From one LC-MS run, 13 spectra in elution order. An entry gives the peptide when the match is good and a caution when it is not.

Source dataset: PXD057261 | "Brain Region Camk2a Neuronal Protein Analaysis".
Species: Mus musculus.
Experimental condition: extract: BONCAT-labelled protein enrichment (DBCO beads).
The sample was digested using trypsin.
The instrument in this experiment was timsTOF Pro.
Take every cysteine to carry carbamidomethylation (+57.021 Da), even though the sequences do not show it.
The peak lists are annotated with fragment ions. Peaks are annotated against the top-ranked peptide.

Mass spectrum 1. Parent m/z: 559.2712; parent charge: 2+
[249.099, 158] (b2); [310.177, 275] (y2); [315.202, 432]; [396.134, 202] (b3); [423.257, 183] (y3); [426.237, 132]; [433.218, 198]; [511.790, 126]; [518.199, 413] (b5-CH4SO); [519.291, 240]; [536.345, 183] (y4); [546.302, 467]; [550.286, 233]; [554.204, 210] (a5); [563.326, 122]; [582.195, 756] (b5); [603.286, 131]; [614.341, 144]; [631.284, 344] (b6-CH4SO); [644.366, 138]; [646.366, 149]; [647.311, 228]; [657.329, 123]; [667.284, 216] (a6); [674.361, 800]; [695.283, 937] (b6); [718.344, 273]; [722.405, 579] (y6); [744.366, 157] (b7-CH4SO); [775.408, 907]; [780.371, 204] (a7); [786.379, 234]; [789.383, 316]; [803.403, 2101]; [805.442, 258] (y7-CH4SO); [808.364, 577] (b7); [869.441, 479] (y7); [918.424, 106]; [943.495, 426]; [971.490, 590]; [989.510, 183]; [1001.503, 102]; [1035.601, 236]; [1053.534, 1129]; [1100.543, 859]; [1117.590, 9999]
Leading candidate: [-18.0106]-EHM[+15.9949]GEILYK, 65%; alternatively none of these, 35%

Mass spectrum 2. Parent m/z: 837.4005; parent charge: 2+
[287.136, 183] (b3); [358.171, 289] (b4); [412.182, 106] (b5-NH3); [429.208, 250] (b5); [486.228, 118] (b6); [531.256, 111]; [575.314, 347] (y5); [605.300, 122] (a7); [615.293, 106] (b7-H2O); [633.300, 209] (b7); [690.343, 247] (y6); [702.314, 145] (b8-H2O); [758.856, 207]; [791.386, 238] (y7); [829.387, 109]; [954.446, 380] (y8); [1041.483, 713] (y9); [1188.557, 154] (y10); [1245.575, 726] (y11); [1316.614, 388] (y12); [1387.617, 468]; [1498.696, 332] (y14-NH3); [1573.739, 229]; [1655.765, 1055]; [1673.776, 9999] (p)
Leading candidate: TGQAAGFSYTDANKN[+0.9840]K, 50%; alternatively TGQAAGFSYTDAN[+0.9840]KNK, 35%; alternatively none of these, 15%
The doubt is over which residue is modified.

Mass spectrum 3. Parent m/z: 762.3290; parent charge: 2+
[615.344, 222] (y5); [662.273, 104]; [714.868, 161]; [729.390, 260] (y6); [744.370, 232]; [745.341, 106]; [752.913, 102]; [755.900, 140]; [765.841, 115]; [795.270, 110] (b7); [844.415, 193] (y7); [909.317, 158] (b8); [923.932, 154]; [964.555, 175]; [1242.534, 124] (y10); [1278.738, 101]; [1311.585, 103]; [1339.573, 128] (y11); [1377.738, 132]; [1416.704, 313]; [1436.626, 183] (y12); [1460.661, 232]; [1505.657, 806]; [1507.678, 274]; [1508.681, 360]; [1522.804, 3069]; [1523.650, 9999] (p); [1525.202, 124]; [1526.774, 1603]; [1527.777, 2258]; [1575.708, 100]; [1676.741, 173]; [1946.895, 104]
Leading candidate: SPD[-18.0106]CTHDNPLETR, 30%; alternatively SPDCT[-18.0106]HDNPLETR, 5%; alternatively none of these, 65%
The doubt is over which residue is modified.

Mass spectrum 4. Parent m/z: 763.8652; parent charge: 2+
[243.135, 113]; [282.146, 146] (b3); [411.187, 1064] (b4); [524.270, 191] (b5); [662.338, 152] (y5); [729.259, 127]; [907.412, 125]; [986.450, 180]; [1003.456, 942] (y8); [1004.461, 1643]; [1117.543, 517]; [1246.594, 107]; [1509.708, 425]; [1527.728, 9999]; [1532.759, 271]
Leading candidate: E[-18.0106]GLELPEDEEEKK, 25%; alternatively EGLE[-18.0106]LPEDEEEKK, 15%; alternatively none of these, 60%
The doubt is over which residue is modified.

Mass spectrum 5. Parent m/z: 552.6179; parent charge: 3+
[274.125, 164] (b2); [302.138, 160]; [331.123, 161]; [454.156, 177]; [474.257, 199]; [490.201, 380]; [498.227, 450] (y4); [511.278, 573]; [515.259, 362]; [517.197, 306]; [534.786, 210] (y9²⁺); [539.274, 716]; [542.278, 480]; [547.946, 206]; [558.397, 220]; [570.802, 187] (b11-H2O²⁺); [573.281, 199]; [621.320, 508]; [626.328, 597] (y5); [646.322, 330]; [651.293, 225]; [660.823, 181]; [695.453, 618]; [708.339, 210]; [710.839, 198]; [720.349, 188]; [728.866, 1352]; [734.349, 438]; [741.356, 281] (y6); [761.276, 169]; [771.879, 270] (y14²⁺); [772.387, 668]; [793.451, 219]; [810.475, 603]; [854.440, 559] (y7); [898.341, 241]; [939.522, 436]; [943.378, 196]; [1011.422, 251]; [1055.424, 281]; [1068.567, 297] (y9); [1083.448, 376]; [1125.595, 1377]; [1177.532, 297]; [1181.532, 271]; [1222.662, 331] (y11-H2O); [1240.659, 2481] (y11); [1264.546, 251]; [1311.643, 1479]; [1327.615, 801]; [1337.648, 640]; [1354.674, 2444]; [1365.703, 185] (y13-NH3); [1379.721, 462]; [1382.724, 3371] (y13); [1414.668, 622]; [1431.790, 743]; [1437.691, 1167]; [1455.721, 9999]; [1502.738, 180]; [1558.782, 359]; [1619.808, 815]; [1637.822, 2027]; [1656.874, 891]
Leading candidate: LCAATATILDKPED[-18.0106]R, 65%; alternatively LCAATATILDKPE[-18.0106]DR, 25%; alternatively none of these, 10%
The doubt is over which residue is modified.

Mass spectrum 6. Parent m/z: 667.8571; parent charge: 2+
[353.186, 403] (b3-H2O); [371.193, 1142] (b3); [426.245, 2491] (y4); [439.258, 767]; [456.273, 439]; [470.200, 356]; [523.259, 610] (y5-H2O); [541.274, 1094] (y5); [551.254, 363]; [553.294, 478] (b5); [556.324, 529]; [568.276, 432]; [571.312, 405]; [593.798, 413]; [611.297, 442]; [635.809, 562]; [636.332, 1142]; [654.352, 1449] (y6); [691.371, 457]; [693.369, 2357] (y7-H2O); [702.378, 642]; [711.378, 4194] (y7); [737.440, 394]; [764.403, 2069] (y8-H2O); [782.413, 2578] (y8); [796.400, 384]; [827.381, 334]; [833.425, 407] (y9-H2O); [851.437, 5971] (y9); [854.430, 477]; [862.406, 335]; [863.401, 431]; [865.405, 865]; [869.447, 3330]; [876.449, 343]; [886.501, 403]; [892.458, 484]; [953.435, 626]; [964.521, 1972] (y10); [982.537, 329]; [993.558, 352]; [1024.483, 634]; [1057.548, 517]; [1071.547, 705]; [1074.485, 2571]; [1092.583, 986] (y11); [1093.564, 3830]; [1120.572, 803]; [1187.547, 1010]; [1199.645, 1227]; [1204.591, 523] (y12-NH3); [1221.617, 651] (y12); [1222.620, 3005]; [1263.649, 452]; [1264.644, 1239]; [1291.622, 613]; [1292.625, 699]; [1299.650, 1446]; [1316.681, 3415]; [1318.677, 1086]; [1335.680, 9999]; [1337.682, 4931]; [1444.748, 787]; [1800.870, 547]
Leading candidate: LEQLS[-18.0106]AGLDGPPR, 80%; alternatively none of these, 20%

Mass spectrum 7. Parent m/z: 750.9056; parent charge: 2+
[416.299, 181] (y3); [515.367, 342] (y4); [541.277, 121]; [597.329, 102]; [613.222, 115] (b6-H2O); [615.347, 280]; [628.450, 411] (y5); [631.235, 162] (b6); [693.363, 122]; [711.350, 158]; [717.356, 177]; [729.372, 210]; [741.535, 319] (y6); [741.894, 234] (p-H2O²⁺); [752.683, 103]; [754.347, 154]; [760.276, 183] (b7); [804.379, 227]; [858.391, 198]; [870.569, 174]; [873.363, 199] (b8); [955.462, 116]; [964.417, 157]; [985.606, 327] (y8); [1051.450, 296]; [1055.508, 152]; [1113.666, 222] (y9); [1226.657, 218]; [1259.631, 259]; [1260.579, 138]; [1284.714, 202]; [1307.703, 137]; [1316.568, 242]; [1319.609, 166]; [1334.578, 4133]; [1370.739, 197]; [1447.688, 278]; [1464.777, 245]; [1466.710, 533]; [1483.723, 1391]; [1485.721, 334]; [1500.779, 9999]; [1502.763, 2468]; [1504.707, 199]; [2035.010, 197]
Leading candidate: [+27.9949]-TSGNQDEILVIRK, 35%; alternatively none of these, 65%

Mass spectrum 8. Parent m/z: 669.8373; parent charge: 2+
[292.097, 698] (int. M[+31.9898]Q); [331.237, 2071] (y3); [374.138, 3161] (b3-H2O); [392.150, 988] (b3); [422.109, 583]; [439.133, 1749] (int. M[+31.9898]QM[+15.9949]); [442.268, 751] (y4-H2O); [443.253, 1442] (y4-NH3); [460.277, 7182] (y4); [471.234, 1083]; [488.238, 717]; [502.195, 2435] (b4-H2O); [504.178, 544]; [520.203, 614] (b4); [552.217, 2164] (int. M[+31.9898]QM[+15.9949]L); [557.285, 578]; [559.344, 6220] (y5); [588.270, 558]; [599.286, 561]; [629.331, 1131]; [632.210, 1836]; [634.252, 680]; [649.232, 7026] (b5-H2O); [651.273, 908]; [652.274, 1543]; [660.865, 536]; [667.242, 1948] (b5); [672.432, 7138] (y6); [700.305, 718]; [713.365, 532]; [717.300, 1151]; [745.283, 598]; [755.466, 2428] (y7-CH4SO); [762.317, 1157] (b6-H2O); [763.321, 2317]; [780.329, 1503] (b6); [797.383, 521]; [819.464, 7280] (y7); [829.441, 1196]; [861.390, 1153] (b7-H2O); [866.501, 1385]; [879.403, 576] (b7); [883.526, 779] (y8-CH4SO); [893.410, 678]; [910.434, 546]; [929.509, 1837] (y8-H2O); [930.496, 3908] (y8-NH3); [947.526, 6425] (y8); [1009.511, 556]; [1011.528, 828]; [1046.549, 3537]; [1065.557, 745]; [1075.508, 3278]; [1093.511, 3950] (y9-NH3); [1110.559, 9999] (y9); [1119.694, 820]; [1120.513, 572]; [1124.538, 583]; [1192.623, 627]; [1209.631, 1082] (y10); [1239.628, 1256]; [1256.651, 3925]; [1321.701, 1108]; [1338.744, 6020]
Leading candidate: EVM[+31.9898]QM[+15.9949]LVELAK, 90%
Share of listed intensity explained: 66%; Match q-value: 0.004

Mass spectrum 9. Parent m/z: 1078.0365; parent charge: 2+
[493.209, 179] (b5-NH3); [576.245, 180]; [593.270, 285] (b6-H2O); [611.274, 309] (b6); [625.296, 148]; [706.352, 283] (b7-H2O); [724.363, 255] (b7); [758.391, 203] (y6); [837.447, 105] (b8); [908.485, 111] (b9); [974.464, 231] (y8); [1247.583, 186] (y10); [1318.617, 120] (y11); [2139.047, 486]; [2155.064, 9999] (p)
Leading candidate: VD[-18.0106]GQQTIIACIESHQFQAK, 30%; alternatively VDGQQT[-18.0106]IIACIESHQFQAK, 10%; alternatively none of these, 60%
The doubt is over which residue is modified.

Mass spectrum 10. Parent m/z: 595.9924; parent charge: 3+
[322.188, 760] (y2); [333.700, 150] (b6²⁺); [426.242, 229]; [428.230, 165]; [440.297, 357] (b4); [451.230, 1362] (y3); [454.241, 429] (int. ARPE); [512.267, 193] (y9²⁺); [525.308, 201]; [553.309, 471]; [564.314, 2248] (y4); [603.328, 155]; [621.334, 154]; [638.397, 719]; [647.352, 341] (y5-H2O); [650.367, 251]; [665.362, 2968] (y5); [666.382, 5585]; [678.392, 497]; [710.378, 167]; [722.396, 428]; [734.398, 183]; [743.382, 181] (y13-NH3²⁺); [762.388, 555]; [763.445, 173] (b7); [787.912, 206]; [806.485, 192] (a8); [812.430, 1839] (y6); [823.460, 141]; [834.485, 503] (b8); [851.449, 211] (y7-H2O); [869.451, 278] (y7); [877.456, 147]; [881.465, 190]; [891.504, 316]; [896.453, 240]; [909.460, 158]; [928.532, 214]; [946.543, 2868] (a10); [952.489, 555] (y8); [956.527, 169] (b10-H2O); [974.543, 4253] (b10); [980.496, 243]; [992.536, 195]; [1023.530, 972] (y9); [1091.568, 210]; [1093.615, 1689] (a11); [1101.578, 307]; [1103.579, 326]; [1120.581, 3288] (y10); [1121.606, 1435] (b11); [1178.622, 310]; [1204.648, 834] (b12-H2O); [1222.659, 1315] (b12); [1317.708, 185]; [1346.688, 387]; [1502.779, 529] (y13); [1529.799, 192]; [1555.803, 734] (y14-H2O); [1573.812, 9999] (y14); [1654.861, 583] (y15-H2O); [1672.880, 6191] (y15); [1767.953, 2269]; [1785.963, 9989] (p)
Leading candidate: LVARPEPAT[-18.0106]GFTLEFR, 90%
Share of listed intensity explained: 78%; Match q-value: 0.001

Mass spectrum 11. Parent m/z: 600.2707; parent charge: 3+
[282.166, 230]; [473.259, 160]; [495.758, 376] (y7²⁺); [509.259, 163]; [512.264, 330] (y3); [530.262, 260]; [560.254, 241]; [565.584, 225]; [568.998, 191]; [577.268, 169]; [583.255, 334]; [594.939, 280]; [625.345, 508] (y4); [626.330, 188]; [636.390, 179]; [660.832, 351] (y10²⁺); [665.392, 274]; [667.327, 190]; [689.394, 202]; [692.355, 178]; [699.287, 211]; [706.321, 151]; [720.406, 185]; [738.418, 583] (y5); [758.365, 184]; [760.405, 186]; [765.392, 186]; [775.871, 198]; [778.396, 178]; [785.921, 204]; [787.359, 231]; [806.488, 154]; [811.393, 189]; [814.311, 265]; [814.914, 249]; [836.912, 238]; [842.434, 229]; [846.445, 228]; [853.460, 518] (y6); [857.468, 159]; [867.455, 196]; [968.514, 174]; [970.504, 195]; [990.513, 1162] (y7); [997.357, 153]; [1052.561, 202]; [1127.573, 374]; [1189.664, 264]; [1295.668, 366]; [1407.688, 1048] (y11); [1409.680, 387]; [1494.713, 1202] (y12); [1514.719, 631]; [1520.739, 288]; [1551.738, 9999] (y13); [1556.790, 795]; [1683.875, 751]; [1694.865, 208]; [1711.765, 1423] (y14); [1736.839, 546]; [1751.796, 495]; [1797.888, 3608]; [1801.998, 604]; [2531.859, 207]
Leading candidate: SCGSSCAVHDLIFW[+3.9949]R, 85%; alternatively none of these, 15%
Share of listed intensity explained: 50%; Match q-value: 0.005

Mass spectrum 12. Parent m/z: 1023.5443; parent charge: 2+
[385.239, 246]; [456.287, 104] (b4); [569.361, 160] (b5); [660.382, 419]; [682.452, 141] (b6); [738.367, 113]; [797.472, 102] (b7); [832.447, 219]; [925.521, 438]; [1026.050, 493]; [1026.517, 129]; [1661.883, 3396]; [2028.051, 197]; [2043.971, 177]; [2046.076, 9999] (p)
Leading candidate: VKEVLLDEDDDLW[+3.9949]IALR, 35%; alternatively none of these, 65%

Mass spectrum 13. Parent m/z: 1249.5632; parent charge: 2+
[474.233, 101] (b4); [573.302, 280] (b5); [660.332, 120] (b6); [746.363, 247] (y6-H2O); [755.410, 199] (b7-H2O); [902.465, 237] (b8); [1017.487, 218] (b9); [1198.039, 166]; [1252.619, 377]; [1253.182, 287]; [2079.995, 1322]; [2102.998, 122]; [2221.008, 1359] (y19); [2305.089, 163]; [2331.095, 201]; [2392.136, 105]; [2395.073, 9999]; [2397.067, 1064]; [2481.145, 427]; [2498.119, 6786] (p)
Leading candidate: NYPVVSIEDPFDQDDW[+15.9949]AAWSK, 20%; alternatively NYPVVSIEDPFDQDDWAAW[+15.9949]SK, 15%; alternatively none of these, 65%
The doubt is over which residue is modified.